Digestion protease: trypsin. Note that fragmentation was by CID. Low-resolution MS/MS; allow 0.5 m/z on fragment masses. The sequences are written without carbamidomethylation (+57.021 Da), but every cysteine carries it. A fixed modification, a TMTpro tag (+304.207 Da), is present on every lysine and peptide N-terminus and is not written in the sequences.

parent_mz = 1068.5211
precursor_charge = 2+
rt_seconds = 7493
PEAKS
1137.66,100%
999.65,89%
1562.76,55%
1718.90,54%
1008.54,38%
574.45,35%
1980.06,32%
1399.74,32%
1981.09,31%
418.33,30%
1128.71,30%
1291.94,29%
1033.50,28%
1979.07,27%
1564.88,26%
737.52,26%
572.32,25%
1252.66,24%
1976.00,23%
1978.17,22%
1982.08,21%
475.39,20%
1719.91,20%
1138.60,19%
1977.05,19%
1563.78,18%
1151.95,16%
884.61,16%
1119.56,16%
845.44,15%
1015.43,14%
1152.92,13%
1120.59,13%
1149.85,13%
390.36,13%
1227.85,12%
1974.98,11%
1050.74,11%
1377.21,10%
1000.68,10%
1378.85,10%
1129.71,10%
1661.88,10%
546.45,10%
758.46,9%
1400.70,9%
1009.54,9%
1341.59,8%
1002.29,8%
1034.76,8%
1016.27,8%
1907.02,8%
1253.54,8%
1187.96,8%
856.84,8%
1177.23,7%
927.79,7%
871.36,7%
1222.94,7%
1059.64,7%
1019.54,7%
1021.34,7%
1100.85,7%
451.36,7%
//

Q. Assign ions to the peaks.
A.
mz,ion
572.32,y4
758.46,y6 +GE
845.44,y7 +S
1008.54,y8 +Y
1137.66,y9 +E
1252.66,y10 +D
1399.74,y11 +F
1562.76,y12 +Y
1661.88,y13 +V
1718.90,y14 +G
418.33,b1 +L
475.39,b2 +G
574.45,b3 +V
737.52,b4 +Y
884.61,b5 +F
999.65,b6 +D
1128.71,b7 +E
1378.85,b9 +YS
1564.88,b11 +GE
1119.56,y9-H2O
390.36,a1
546.45,a3
1100.85,a7
1059.64,prec-H2O^2
1000.68,b6+i
1009.54,y8+i
1129.71,b7+i
1138.60,y9+i
1253.54,y10+i
1400.70,y11+i
1563.78,y12+i
1719.91,y14+i

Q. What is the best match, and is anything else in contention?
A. LGVYFDEYSGESFYR
Match probability: 0.99
Not ruled out: n/a

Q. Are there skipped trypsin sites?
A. Count: 0.

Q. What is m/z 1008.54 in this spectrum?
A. The ion at m/z 1008.54 is y8, corresponding to the last 8 residues (YSGESFYR), charge 1+.